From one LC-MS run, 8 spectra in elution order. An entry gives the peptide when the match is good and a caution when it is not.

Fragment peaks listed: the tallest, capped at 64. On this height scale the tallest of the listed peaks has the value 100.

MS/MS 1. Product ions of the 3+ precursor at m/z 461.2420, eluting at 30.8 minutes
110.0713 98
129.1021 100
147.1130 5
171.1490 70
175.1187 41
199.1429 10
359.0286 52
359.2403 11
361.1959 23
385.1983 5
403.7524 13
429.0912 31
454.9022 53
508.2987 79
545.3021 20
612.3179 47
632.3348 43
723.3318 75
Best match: GRVNGQHSADAIR via the M+1 peak (0.90)
Matched intensity: 41% | Cleavages seen: 5 of 12 | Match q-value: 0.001 | Taxon: Pseudomonas putida
What each peak is: 110.0713 = imm. H | 175.1187 = y1 | 359.2403 = y3 | 385.1983 = y7^2 | 454.9022 = prec-H2O^3 | 545.3021 = y5 | 612.3179 = b6 | 632.3348 = y6

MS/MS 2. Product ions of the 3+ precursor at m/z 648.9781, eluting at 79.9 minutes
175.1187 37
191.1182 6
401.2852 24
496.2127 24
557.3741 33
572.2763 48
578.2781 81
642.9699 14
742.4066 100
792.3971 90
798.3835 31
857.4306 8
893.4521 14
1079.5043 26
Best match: NPHTGEQVSHDPDELLR via the M+1 peak (0.90)
Matched intensity: 55% | Cleavages seen: 6 of 16 | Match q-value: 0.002 | Taxon: Pseudomonas putida
What each peak is: 175.1187 = y1 | 401.2852 = y3 | 578.2781 = y15^3 | 642.9699 = prec-NH3^3 | 742.4066 = y6 | 798.3835 = y14^2 | 857.4306 = y7

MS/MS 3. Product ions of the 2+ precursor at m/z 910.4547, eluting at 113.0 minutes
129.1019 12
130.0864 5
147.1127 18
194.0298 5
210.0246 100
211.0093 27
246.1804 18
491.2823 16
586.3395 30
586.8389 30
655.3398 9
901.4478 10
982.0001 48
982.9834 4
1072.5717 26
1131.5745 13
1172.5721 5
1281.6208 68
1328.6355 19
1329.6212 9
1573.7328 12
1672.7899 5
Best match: AYYQSRPLSFDSSAVK via the M+1 peak (0.60); else something unlisted (0.40)
What each peak is: 129.1019 = y1-H2O | 130.0864 = y1-NH3 | 147.1127 = y1 | 246.1804 = y2 | 491.2823 = y5 | 901.4478 = prec-NH3^2 | 1328.6355 = b11 | 1573.7328 = b14 | 1672.7899 = b15

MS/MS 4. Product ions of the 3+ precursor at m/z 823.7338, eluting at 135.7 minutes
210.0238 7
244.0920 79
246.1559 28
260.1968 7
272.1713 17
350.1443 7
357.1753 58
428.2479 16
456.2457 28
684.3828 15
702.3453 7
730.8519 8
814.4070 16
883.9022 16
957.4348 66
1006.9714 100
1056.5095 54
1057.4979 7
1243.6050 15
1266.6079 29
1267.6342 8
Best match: GGELVVFADEHAGMTNGEGTHVIK via the M+1 peak (0.90)
Matched intensity: 75% | Cleavages seen: 7 of 23 | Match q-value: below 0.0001 | Taxon: Pseudomonas putida
What each peak is: 244.0920 = b3 | 260.1968 = y2 | 357.1753 = b4 | 428.2479 = a5 | 456.2457 = b5 | 883.9022 = y17^2 | 957.4348 = y18^2 | 1006.9714 = y19^2 | 1056.5095 = y20^2 | 1243.6050 = y12

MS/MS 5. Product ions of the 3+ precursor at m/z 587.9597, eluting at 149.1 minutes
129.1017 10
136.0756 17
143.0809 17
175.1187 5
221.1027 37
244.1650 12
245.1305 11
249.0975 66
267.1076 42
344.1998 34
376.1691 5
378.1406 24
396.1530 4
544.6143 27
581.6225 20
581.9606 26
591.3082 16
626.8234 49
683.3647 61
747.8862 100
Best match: EHELAFLFGEEQRR via the M+1 peak (0.90)
Matched intensity: 76% | Cleavages seen: 6 of 13 | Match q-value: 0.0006 | Taxon: Pseudomonas putida
What each peak is: 175.1187 = y1 | 249.0975 = b2-H2O | 267.1076 = b2 | 378.1406 = b3-H2O | 396.1530 = b3 | 544.6143 = y13^3 | 581.6225 = prec-H2O^3 | 581.9606 = prec-H2O^3 M+1 | 591.3082 = y9^2 | 626.8234 = y10^2 | 683.3647 = y11^2 | 747.8862 = y12^2

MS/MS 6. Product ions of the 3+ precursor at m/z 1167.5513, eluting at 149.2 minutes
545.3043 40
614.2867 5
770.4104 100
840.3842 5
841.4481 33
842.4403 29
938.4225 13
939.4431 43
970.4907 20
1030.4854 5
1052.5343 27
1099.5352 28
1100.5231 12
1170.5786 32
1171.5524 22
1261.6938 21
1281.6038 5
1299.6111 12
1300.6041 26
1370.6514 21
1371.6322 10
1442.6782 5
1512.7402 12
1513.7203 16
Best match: LRDDNPEVLNN[+0.9840]QSSYEIAAAEAEEAPQPTATR (0.65); else LRDDNPEVLN[+0.9840]NQSSYEIAAAEAEEAPQPTATR (0.25); else LRDDNPEVLNNQ[+0.9840]SSYEIAAAEAEEAPQPTATR (0.05)
The peaks do not settle the modification site.
Taxon: Pseudomonas putida
What each peak is for the first candidate: 545.3043 = y5 | 614.2867 = b5 | 770.4104 = y7 | 840.3842 = b7 | 841.4481 = y8 | 938.4225 = b16^2 | 939.4431 = b8 | 970.4907 = y9 | 1030.4854 = b18^2 | 1052.5343 = b9 | 1099.5352 = y10 | 1170.5786 = y11 | 1281.6038 = b11 | 1299.6111 = y12 | 1370.6514 = y13 | 1512.7402 = y15

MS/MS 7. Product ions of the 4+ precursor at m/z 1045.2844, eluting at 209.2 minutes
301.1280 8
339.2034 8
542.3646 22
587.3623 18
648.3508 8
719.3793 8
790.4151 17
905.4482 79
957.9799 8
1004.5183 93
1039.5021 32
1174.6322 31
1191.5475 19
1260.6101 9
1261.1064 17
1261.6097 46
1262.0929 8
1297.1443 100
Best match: ATLLN[+0.9840]KPVDWTQLDHVTSAC[+57.0215]ATVAPQLAGIVDAAPSAAFR via the M+1 peak (0.20); else ATLLNKPVDWTQLDHVTSAC[+57.0215]ATVAPQLAGIVDAAPSAAFR via the M+2 peak (0.15); else ATLLNKPVDWTQLDHVTSAC[+57.0215]ATVAPQ[+0.9840]LAGIVDAAPSAAFR via the M+1 peak (0.15); else ATLLNKPVDWTQ[+0.9840]LDHVTSAC[+57.0215]ATVAPQLAGIVDAAPSAAFR via the M+1 peak (0.05); else something unlisted (0.45)
Deamidation and a 13C precursor both add about 1 Da.
What each peak is for the first candidate: 339.2034 = internal-PQL | 648.3508 = y6 | 719.3793 = y7 | 790.4151 = y8 | 905.4482 = y9 | 1004.5183 = y10 | 1174.6322 = y12

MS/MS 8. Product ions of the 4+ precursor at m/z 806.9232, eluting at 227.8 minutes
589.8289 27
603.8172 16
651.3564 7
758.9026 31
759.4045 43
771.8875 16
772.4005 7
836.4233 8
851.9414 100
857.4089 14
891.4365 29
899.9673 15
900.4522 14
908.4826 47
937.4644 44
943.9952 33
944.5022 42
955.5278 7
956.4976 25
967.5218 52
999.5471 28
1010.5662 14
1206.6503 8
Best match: VLFNHGLWPAAMAIWSQGPHGGQANPLVVR via the M+1 peak (0.90)
Matched intensity: 65% | Cleavages seen: 8 of 29 | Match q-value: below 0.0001 | Taxon: Pseudomonas putida
What each peak is: 603.8172 = b11^2 | 651.3564 = y13^2 | 758.9026 = y15^2 | 759.4045 = y15^2 M+1 | 851.9414 = y16^2 | 899.9673 = y17-NH3^2 | 908.4826 = y17^2 | 943.9952 = y18^2 | 944.5022 = y18^2 M+1 | 967.5218 = b8 | 1010.5662 = y10 | 1206.6503 = b11

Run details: Sample origin: Pseudomonas putida KT2440. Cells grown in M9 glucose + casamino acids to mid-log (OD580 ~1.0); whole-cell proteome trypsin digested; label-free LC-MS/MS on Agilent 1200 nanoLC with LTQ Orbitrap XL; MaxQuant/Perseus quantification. Sample details: strain: PaW85 (KT2440 isogenic); material: whole cells; genotype: wild type; medium: M9 glucose + casamino acids; time: mid-log phase. Proteolysis was carried out with trypsin. MS instrument: LTQ Orbitrap XL.